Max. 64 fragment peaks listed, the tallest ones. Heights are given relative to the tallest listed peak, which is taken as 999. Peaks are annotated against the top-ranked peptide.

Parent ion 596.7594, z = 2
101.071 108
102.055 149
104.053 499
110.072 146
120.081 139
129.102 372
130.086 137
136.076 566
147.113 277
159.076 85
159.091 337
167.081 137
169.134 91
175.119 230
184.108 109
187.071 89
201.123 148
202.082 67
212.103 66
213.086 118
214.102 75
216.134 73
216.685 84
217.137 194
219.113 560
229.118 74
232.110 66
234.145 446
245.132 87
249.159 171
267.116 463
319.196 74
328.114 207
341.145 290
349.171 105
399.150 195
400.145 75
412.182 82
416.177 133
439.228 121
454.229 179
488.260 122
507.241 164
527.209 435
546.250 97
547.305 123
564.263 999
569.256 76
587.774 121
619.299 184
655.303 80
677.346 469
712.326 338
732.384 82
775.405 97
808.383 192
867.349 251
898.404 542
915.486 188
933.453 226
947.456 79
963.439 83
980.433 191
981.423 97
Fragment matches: 104.053 Imm-M; 136.076 Imm-Y; 159.091 Imm-W; 175.119 y1; 267.116 a2; 439.228 y3; 655.303 y5; 712.326 y6; 898.404 y7
ID: YMWGTDTYR, probability 0.99
Mods: none
Calculated mass: 1191.5019 Da
Error: +2.0 ppm
Explained intensity: 25%
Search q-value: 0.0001
Source protein: Ubiquitin conjugation factor E4 A (UBE4A, Q14139)
Residues: 754-762
Neutral mass: 1191.504 Da
Order not shown by the fragments: Y1-M2, T5-D6, T7-Y8

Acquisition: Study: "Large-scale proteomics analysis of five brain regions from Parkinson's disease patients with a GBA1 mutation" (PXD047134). The sample under study is from Homo sapiens. Sample conditions: material: brain tissue; clinical group: idiopathic Parkinson's disease. The protease here was trypsin. Fragmentation was carried out by HCD, with Q Exactive HF as the instrument.